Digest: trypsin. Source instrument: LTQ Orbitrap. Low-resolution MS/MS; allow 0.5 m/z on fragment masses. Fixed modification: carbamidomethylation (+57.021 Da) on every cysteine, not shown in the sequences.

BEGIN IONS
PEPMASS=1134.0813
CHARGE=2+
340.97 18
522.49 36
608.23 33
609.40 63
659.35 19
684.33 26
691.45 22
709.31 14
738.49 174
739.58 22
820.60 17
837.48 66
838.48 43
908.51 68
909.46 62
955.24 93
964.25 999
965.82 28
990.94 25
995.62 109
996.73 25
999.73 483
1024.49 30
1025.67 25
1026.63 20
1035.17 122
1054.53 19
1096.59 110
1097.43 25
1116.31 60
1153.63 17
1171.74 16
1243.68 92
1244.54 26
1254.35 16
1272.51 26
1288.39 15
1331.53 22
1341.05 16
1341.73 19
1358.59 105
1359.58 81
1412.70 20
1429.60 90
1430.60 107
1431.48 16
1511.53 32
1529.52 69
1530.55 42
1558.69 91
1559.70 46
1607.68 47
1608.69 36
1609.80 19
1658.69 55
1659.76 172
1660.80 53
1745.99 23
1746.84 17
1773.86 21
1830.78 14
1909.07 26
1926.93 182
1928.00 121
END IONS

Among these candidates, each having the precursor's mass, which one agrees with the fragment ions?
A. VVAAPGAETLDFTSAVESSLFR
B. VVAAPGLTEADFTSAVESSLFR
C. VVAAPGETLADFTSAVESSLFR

B

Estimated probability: 99%
Assignments:
- 522.49: y4
- 608.23: b7
- 609.40: y5
- 691.45: b8-18
- 709.31: b8
- 738.49: y6
- 739.58: y6 13C
- 837.48: y7
- 908.51: y8
- 955.24: y18-18(2+)
- 964.25: y18(2+)
- 995.62: y9
- 996.73: y9 13C
- 999.73: y19(2+)
- 1024.49: b11
- 1035.17: y20(2+)
- 1096.59: y10
- 1097.43: y10 13C
- 1153.63: b12-18
- 1243.68: y11
- 1244.54: y11 13C
- 1272.51: b13
- 1358.59: y12
- 1429.60: y13
- 1430.60: b15
- 1431.48: b15 13C
- 1529.52: b16
- 1530.55: b16 13C
- 1558.69: y14
- 1559.70: y14 13C
- 1658.69: b17
- 1659.76: y15
- 1660.80: y15 13C
- 1745.99: b18
- 1746.84: b18 13C
- 1909.07: y18-18
- 1926.93: y18